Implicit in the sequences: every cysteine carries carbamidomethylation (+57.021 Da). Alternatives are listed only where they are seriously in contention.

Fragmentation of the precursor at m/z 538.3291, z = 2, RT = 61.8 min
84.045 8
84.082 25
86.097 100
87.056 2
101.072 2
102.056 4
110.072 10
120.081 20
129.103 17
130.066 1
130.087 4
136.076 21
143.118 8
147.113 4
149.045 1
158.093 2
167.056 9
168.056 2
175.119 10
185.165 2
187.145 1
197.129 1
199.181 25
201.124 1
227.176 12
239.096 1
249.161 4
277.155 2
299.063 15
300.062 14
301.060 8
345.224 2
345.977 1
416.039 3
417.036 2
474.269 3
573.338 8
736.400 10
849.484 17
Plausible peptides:
* LILYVEVAR	0.99
Error: -0.1 ppm
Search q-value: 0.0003
Neutral mass: 1074.644 Da
Residues the ladder does not order: V7-A8
Ions assigned:
| m/z | ion |
|---|---|
| 84.045 | E-H2O immonium |
| 86.097 | L/I immonium |
| 102.056 | E immonium |
| 136.076 | Y immonium |
| 158.093 | y1-NH3+ |
| 175.119 | y1+ |
| 199.181 | a2+ |
| 227.176 | b2+ |
| 249.161 | internal-LY-CO |
| 277.155 | internal-LY |
| 345.224 | y3+ |
| 474.269 | y4+ |
| 573.338 | y5+ |
| 736.400 | y6+ |
| 849.484 | y7+ |

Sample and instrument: organism=Arabidopsis thaliana. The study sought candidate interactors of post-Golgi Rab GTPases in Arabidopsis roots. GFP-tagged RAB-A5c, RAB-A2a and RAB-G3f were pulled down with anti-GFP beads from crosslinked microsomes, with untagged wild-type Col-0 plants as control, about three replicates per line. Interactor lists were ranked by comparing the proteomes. Recorded for this sample: strain: Col-0; material: roots; treatment: naphthyl acetic acid; dose: 5 µM; time: 3 days after treatment (17 days growth); medium: 0.3x Murashige and Skoog, 1% sucrose, liquid; extract: anti-GFP co-immunoprecipitation of crosslinked microsomes. Digestion enzyme: trypsin. The mass spectrometer used for acquisition was Q Exactive.